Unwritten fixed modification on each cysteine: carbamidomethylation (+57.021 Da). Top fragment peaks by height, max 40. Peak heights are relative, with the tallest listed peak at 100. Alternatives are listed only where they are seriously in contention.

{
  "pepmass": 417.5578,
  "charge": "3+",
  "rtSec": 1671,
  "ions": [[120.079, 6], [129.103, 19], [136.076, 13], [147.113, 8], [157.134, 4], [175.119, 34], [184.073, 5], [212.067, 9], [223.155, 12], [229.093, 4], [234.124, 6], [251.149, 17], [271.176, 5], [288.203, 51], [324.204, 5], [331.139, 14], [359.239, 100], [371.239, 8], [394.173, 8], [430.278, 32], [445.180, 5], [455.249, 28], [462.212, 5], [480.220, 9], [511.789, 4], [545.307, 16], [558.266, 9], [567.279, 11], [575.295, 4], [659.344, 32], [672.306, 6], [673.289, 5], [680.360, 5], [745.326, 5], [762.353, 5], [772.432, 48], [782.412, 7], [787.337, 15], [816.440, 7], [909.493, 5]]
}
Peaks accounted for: y1 +R (175.119) | y2 +I (288.203) | y3 +A (359.239) | y4 +A (430.278) | y5 +D (545.307) | y6 +N (659.344) | y7 +I (772.432) | y8 +H (909.493) | y8^2 (455.249) | y9^2 +I (511.789) | b2 +NN (229.093) | y2-NH3 (271.176) | b2-NH3 (212.067) | b4-NH3 (462.212) | b5-NH3 (575.295) | int IH-CO (223.155) | int IH (251.149) | int HIND (480.220)
Top candidate: NNIHINDAAIR
Match confidence: firm, 99%
Mods: none; Molecular formula: C52H87N19O17; Precursor error: -0.9 ppm; Share of listed intensity explained: 70%; Species: Plasmodium falciparum

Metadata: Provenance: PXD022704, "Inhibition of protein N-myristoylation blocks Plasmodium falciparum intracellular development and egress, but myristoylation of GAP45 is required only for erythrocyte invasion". The biological source of the sample is Plasmodium falciparum 3D7. Recorded for this sample: strain: 3D7; material: schizont-stage parasites (saponin-lysed infected erythrocytes); treatment: vehicle (DMSO); time: 11 hours labelling, 34 to 45 hours post-invasion; medium: RPMI 1640 with Albumax II; extract: YnMyr-labelled proteins, neutravidin enriched. Cleaved with trypsin. Instrument: Q Exactive.